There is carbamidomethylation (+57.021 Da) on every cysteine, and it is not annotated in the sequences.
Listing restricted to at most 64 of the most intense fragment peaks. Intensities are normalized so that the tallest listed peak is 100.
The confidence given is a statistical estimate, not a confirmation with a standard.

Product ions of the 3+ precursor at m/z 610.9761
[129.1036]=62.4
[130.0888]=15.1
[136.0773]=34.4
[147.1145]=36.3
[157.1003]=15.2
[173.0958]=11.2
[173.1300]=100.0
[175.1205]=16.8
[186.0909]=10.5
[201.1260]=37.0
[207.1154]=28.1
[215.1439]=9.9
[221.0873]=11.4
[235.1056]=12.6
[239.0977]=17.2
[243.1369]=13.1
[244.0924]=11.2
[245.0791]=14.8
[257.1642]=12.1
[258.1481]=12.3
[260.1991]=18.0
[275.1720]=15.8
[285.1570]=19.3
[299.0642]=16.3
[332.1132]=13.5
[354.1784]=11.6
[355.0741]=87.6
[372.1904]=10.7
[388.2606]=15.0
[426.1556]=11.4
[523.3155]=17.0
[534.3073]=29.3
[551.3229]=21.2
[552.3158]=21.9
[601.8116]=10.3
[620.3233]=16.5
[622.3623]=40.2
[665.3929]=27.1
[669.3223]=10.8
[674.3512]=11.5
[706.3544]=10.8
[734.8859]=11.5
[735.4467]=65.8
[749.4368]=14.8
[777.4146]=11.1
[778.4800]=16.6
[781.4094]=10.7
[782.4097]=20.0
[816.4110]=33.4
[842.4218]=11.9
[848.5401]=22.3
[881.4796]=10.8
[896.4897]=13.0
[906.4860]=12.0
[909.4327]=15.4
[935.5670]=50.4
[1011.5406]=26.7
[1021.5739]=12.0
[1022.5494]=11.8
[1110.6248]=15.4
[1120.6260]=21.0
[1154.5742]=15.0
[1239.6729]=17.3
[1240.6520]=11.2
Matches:
  FSDEIEVDFSKPYVR (prob. 90%)
  SIMGDQTSIHNQMIQK (prob. 10%)
The fragments do not clearly separate these candidates.
Mods: none; Molecular formula: C84H123N19O27; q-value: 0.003; Termini: one end was not made by the enzyme
Ion assignments for the first candidate:
[129.1036]=62.4 (none)
[130.0888]=15.1 (none)
[136.0773]=34.4 (imm(Y))
[147.1145]=36.3 (none)
[157.1003]=15.2 (none)
[173.0958]=11.2 (none)
[173.1300]=100.0 (none)
[175.1205]=16.8 (y1)
[186.0909]=10.5 (none)
[201.1260]=37.0 (none)
[207.1154]=28.1 (a2)
[215.1439]=9.9 (none)
[221.0873]=11.4 (none)
[235.1056]=12.6 (b2)
[239.0977]=17.2 (none)
[243.1369]=13.1 (none)
[244.0924]=11.2 (none)
[245.0791]=14.8 (none)
[257.1642]=12.1 (y2-NH3)
[258.1481]=12.3 (none)
[260.1991]=18.0 (none)
[275.1720]=15.8 (none)
[285.1570]=19.3 (none)
[299.0642]=16.3 (none)
[332.1132]=13.5 (none)
[354.1784]=11.6 (none)
[355.0741]=87.6 (none)
[372.1904]=10.7 (none)
[388.2606]=15.0 (none)
[426.1556]=11.4 (none)
[523.3155]=17.0 (none)
[534.3073]=29.3 (y4)
[551.3229]=21.2 (none)
[552.3158]=21.9 (none)
[601.8116]=10.3 (none)
[620.3233]=16.5 (y10²⁺)
[622.3623]=40.2 (none)
[665.3929]=27.1 (none)
[669.3223]=10.8 (none)
[674.3512]=11.5 (none)
[706.3544]=10.8 (none)
[734.8859]=11.5 (none)
[735.4467]=65.8 (none)
[749.4368]=14.8 (y6)
[777.4146]=11.1 (none)
[778.4800]=16.6 (none)
[781.4094]=10.7 (none)
[782.4097]=20.0 (none)
[816.4110]=33.4 (none)
[842.4218]=11.9 (y14²⁺)
[848.5401]=22.3 (none)
[881.4796]=10.8 (none)
[896.4897]=13.0 (y7)
[906.4860]=12.0 (none)
[909.4327]=15.4 (none)
[935.5670]=50.4 (none)
[1011.5406]=26.7 (y8)
[1021.5739]=12.0 (none)
[1022.5494]=11.8 (none)
[1110.6248]=15.4 (y9)
[1120.6260]=21.0 (none)
[1154.5742]=15.0 (none)
[1239.6729]=17.3 (none)
[1240.6520]=11.2 (none)

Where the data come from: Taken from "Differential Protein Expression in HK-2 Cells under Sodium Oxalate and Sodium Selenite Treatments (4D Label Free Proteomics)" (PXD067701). Source organism: Homo sapiens. Sample conditions: strain: HK-2; material: cells. Proteins were subjected to digestion with trypsin. The peptide ions were fragmented by HCD; the mass spectrometer was Q Exactive.